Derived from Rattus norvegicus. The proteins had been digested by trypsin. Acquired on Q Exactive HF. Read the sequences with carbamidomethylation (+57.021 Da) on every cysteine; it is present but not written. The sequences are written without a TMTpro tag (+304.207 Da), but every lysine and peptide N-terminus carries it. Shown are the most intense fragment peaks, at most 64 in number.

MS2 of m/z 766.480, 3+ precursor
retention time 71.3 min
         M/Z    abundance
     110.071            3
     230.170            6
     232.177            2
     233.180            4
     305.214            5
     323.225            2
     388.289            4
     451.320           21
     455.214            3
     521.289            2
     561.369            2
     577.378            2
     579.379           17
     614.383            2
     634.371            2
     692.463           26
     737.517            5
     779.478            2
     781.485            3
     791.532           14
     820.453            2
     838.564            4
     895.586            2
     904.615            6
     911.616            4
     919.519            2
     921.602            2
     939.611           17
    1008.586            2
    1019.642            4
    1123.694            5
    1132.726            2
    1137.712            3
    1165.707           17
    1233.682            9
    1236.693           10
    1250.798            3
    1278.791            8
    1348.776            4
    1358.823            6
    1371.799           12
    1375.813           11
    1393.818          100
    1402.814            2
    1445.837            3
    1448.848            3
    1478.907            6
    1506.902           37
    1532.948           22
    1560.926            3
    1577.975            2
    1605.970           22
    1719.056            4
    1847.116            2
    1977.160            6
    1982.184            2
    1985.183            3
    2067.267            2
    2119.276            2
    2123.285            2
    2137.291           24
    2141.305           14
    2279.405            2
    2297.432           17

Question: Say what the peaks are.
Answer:
  451.320 y1
  579.379 y2
  692.463 y3
  791.532 y4
  904.615 y5
  1019.642 y6
  1132.726 y7
  1358.823 y9
  1560.926 y11
  737.517 b1
  838.564 b2
  939.611 b3
  1165.707 b5
  1278.791 b6
  1393.818 b7
  1506.902 b8
  1605.970 b9
  1719.056 b10
  1847.116 b11
  561.369 y2-H2O
  921.602 b3-H2O
  1375.813 b7-H2O
  911.616 a3
  1137.712 a5
  1250.798 a6
  1478.907 a8
  1577.975 a9
  2297.432 p
  455.214 internal-PELD
  305.214 cleaved tag

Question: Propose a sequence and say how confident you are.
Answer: KTTPELDIVLQK
Confidence: 0.99

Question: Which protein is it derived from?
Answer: Elongator complex protein 1 (Elp1, Q8VHU4), residues 845 to 856; it is shared, with other genes numbering 1.

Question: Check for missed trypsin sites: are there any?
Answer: Yes, 1; the enzyme did not cut after K1.

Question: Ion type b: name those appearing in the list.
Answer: b1, b2, b3, b5, b6, b7, b8, b9, b10 and b11.

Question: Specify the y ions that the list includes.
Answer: y1, y2, y3, y4, y5, y6, y7, y9 and y11.